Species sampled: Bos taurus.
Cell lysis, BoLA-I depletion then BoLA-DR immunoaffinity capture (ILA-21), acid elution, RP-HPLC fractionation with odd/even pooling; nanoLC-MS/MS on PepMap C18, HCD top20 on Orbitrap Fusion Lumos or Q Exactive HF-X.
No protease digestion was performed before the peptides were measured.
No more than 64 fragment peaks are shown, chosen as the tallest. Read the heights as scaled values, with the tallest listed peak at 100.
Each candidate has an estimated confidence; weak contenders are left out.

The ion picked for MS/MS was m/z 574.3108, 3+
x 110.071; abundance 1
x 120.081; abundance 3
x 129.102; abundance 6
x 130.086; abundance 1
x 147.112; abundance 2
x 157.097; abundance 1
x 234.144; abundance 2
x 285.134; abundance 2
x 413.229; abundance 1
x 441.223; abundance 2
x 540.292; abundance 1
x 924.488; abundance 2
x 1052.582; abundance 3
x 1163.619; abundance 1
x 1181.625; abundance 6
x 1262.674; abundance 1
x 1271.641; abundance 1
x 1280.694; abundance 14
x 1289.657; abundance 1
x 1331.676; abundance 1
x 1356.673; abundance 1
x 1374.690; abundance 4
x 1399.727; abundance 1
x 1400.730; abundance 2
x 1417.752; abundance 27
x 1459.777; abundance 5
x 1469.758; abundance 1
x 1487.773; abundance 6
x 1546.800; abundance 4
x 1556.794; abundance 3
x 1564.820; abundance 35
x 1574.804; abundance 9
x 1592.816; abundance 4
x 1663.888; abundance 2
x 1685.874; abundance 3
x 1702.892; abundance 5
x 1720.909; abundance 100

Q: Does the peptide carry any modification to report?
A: No modification to report.

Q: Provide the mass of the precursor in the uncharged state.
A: 1719.911 Da = 3 × (m/z − 1.00728).

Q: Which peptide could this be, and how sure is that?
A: GVFHVEKNGRYSISK
Conf.: 0.99

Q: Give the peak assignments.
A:
y1: 147.112
y2: 234.144
y8: 924.488
y9: 1052.582
y10: 1181.625
y11: 1280.694
y12: 1417.752
y13: 1564.820
y14: 1663.888
b2: 157.097
b4: 441.223
b5: 540.292
b12: 1374.690
b13: 1487.773
b14: 1574.804
y1-NH3: 130.086
y10-H2O: 1163.619
y11-H2O: 1262.674
y12-NH3: 1400.730
y13-H2O: 1546.800
b12-H2O: 1356.673
b13-H2O: 1469.758
b14-H2O: 1556.794
a2: 129.102
a4: 413.229
a13: 1459.777
precursor: 1720.909
int FH: 285.134
imm H: 110.071
imm F: 120.081

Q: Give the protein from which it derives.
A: CD44 antigen (CD44, Q29423), residues 32 to 46.

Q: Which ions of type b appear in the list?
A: b2, b4, b5, b12, b13 and b14.